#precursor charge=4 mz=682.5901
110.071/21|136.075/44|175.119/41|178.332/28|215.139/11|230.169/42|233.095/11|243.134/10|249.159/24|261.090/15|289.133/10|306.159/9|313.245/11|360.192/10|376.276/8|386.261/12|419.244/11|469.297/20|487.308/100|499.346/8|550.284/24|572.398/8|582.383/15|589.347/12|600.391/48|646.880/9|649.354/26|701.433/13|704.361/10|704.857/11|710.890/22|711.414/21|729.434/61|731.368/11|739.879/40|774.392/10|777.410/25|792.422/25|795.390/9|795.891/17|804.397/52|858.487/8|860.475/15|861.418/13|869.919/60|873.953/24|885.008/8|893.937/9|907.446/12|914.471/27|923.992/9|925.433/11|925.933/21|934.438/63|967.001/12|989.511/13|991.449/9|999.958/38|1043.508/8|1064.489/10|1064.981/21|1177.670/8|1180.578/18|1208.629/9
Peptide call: EK[+229.1629]LEMEMEAARHEHQVMLMR 0.99
Mods: a TMT 6/10/11-plex tag on K2; Elemental formula: C111[13C]4H192N33[15N]O34S4; Calculated mass: 2726.3328 Da; Share of listed intensity explained: 74%; Cleavages seen: 17 of 19; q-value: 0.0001; From protein: Non-POU domain-containing octamer-binding protein (NONO, Q15233); Residues: 294-313; Neutral mass: 2726.331 Da
Peak identities:
* 110.071 = immonium H
* 175.119 = y1
* 215.139 = internal LE-CO
* 230.169 = cleaved tag
* 233.095 = internal EM-CO
* 243.134 = internal LE
* 261.090 = internal EM
* 289.133 = y2-NH3
* 306.159 = y2
* 419.244 = y3
* 469.297 = b2-H2O
* 487.308 = b2
* 550.284 = y4
* 572.398 = a3
* 582.383 = b3-H2O
* 600.391 = b3
* 649.354 = y5
* 704.361 = y11++
* 704.857 = y11++ isotope
* 729.434 = b4
* 731.368 = y12-NH3++
* 739.879 = y12++
* 774.392 = b11++
* 777.410 = y6
* 795.390 = y13-H2O++
* 795.891 = y13-NH3++
* 804.397 = y13++
* 860.475 = b5
* 869.919 = y14++
* 907.446 = b13++
* 914.471 = y7
* 925.433 = y15-H2O++
* 925.933 = y15-NH3++
* 934.438 = y15++
* 989.511 = b6
* 991.449 = y16-NH3++
* 999.958 = y16++
* 1043.508 = y8
* 1064.489 = y17++
* 1064.981 = y17++ isotope
* 1180.578 = y9

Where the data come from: Derived from Homo sapiens. Experimental condition: material: cultured cells. Protease used: trypsin. Which instrument and fragmentation? Orbitrap Fusion Lumos and HCD.